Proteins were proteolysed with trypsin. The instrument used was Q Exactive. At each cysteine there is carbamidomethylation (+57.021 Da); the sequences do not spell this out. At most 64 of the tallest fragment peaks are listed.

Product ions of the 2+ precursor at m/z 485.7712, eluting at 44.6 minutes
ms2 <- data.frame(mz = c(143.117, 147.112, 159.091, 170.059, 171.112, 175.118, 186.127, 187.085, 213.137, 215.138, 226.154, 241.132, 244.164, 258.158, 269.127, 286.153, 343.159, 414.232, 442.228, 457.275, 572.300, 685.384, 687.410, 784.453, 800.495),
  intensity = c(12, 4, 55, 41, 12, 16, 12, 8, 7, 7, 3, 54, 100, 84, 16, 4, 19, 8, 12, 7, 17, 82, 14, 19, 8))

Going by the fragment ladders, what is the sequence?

The precursor at m/z 485.7712, charge 2+, has a neutral mass of 969.528 Da.

Stepping through the y ions from the C-terminus, beginning from water plus a proton (19.018):
y1 147.112: +128.094 = K
y2 244.164: +97.052 = P
y4 457.275: +213.111 = a gap that fits G + R, or N + V (order open)
y5 572.300: +115.025 = D
y6 685.384: +113.084 = L/I
y7 784.453: +99.069 = V
From the last y ion up to MH+: 186.08 = W

Putting the steps together: WVLD(213.111 Da)PK. This is not a full sequence. Leu and Ile weigh the same, so both are written L.

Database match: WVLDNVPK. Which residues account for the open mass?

The gap of 213.111 is NV, calculated 213.111.
Total: 969.528 Da calculated, 969.528 Da from the precursor.

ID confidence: near certain
Fragment matches: y(1) (147.112) | imm. W (159.091) | y(2)-H2O (226.154) | y(2) (244.164) | a(2) (258.158) | b(2) (286.153) | int. LDN (343.159) | int. VLDN (442.228) | y(4) (457.275) | y(5) (572.300) | y(6) (685.384) | y(7) (784.453)